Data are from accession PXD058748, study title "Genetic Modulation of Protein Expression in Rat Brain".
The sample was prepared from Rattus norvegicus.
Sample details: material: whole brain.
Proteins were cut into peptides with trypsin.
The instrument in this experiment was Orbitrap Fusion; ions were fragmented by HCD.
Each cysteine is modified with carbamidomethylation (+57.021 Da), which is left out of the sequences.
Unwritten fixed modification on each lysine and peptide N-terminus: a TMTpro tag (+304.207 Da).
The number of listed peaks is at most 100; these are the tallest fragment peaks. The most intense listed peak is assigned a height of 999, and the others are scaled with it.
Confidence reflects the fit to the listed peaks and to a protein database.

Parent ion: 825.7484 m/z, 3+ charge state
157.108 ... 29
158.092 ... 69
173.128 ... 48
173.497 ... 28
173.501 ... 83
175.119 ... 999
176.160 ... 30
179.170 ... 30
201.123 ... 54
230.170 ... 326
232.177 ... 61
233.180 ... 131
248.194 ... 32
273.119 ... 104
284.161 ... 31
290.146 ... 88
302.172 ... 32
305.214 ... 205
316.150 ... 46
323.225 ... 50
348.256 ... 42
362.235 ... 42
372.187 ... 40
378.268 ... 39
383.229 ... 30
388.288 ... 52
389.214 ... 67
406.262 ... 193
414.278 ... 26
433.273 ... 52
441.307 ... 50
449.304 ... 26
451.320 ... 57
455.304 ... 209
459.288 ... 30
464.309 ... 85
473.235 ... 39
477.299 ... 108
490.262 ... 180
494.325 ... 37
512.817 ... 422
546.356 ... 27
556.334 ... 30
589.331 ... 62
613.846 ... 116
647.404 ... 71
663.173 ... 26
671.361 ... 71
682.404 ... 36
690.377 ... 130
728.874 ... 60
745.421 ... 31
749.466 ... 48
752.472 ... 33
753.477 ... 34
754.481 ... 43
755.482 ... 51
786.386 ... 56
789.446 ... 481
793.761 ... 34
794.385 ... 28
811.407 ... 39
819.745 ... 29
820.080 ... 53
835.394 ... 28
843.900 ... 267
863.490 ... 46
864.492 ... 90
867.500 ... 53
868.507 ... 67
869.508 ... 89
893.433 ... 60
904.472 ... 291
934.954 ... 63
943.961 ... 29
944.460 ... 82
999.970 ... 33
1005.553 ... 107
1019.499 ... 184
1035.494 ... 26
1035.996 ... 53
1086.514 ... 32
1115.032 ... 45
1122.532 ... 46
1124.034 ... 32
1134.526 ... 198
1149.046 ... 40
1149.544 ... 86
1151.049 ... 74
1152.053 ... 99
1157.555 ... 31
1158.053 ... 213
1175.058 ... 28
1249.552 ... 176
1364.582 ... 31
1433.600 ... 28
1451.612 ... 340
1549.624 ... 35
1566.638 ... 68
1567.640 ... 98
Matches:
1) TAKDSDDDDDVTVTVDR (99%)
Elemental formula: C89[13C]14H169N23[15N]4O42
Calculated mass: 2474.2270 Da
Precursor mass error: -1.4 ppm
Explained intensity: 67%
From protein: Syntaxin-1A (Stx1a, P32851)
Precursor neutral mass: 2474.223 Da
Fragment assignments:
157.108	y1-H2O
158.092	y1-NH3
173.128	int VT-CO
175.119	y1
201.123	int VT
273.119	y2-NH3
284.161	int TVT-H2O
290.146	y2
302.172	int TVT
305.214	cleaved tag
316.150	int DVT
372.187	y3-NH3
378.268	a1
389.214	y3
406.262	b1
449.304	a2
455.304	b3 2+
459.288	b2-H2O
473.235	y4-NH3
477.299	b2
490.262	y4
512.817	b4 2+
556.334	b5 2+
589.331	y5
613.846	b6 2+
671.361	b7 2+
690.377	y6
728.874	b8 2+
786.386	b9 2+
789.446	y7
819.745	parent-H2O 3+
820.080	parent-NH3 3+
835.394	b10-NH3 2+
843.900	b10 2+
893.433	b11 2+
904.472	y8
934.954	b12-H2O 2+
943.961	b12 2+
999.970	y15 2+
1019.499	y9
1035.494	y16 2+
1035.996	y16 2+ 13C
1134.526	y10
1249.552	y11
1364.582	y12
1433.600	y13-H2O
1451.612	y13
1549.624	y14-NH3
1566.638	y14
1567.640	y14 13C